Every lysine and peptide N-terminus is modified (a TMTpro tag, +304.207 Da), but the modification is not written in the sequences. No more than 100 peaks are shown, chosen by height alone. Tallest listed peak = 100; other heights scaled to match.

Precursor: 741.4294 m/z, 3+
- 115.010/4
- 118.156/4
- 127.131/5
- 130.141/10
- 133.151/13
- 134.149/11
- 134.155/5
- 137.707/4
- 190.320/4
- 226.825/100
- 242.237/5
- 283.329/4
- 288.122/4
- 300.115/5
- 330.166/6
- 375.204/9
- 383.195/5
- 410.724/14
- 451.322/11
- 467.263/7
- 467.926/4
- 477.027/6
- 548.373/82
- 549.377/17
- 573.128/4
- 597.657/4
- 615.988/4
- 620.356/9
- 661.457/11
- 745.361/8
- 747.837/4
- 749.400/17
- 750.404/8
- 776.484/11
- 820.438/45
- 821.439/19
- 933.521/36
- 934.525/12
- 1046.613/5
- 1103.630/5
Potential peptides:
* ESVEAILGETLDLPK, firm, 99%
PTMs: only the fixed ones
Formula: C87[13C]14H170N18[15N]4O32
Precursor error: -1.7 ppm
Explained intensity: 63%
Backbone bonds with an ion: 10 of 14
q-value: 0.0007
Neutral mass: 2221.266 Da
Peak identities:
tag reporter: 127.131
tag reporter: 130.141
tag reporter: 133.151
tag reporter: 134.149
tag reporter: 134.155
int(GET): 288.122
int(TLD): 330.166
y1+: 451.322
y2+: 548.373
y2+ isotope: 549.377
b3+: 620.356
y3+: 661.457
b4+: 749.400
b4+ isotope: 750.404
y4+: 776.484
b5+: 820.438
b5+ isotope: 821.439
b6+: 933.521
b6+ isotope: 934.525
b7+: 1046.613
b8+: 1103.630

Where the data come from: Cleaved with trypsin. Data were collected on Orbitrap Fusion Lumos.